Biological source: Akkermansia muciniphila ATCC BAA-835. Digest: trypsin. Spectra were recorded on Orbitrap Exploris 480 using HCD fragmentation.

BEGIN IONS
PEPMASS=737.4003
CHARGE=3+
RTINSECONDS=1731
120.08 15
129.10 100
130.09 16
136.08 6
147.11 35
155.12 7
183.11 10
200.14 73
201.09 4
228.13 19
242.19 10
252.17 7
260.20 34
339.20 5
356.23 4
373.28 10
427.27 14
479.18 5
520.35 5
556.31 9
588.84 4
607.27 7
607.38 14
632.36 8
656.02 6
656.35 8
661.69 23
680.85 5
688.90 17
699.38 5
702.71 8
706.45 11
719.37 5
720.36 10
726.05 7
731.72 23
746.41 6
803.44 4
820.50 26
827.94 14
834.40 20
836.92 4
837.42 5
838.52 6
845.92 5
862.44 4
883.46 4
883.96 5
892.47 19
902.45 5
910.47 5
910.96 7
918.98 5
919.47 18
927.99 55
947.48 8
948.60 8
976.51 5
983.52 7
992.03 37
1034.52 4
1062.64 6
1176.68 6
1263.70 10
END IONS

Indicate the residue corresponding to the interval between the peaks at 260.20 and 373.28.
The residue mass of leucine or isoleucine (L/I) is 113.08, which matches the gap of 113.08.

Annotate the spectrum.
mz,ion
129.10,y1-H2O
200.14,a2
927.99,y16++
992.03,y17++
147.11,y1
260.20,y2
820.50,y7
661.69,y17+++
731.72,prec-NH3+++
834.40,b7
228.13,b2
892.47,y15++
688.90,y12++
130.09,y1-NH3
120.08,imm. F
607.38,y5
827.94,y14++
427.27,b4
706.45,y6
1263.70,y11
242.19,y2-H2O
373.28,y3
556.31,b5
947.48,b8
632.36,y11++
983.52,y17-NH3++
1062.64,y9
1176.68,y10
746.41,y13++
136.08,imm. Y
845.92,b15++
479.18,int AEYD
699.38,y18+++
719.37,b6
883.96,y15-NH3++
918.98,y16-H2O++
339.20,b3-NH3
520.35,y4
837.42,b15-NH3++
356.23,b3
588.84,y10++
836.92,b15-H2O++
883.46,y15-H2O++
1034.52,b9
201.09,int AE

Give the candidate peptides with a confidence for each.
NLKAEYDLSNNKNVSFILK
Confidence in the match: 99%
Competing matches: none close